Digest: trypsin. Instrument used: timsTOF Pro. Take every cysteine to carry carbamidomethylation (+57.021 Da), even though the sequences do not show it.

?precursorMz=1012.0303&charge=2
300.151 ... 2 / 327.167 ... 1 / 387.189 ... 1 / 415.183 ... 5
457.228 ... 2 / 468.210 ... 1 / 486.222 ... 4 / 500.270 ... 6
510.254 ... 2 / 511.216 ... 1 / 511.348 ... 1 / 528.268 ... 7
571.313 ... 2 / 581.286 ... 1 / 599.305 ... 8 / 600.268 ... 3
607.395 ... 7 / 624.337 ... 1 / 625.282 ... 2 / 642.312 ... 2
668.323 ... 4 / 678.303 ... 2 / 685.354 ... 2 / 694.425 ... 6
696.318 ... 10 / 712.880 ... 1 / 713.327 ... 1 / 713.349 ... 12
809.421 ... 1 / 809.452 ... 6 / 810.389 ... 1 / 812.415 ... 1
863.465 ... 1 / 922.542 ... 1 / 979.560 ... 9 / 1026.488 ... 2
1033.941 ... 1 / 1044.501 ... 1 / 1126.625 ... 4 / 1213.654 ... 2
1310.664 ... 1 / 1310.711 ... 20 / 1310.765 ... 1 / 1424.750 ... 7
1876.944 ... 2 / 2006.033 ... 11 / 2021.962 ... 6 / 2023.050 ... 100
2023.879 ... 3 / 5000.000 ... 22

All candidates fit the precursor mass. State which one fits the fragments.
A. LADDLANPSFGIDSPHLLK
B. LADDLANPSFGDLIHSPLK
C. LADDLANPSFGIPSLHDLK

A: LADDLANPSFGIDSPHLLK. Series b and y, matched ions: 18 for A, 16 for B and 16 for C.

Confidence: secure, 99%
Interpreted peaks: 300.151 [b3+]; 387.189 [a4+]; 415.183 [b4+]; 500.270 [a5+]; 510.254 [b5-H2O+]; 528.268 [b5+]; 581.286 [b6-H2O+]; 599.305 [b6+]; 607.395 [y5+]; 685.354 [a7+]; 694.425 [y6+]; 696.318 [b7-NH3+]; 712.880 [y13++]; 713.349 [b7+]; 809.452 [y7+]; 810.389 [b8+]; 922.542 [y8+]; 979.560 [y9+]; 1026.488 [b10-H2O+]; 1044.501 [b10+]; 1126.625 [y10+]; 1213.654 [y11+]; 1310.711 [y12+]; 1424.750 [y13+]; 1876.944 [b18+]; 2023.050 [precursor+]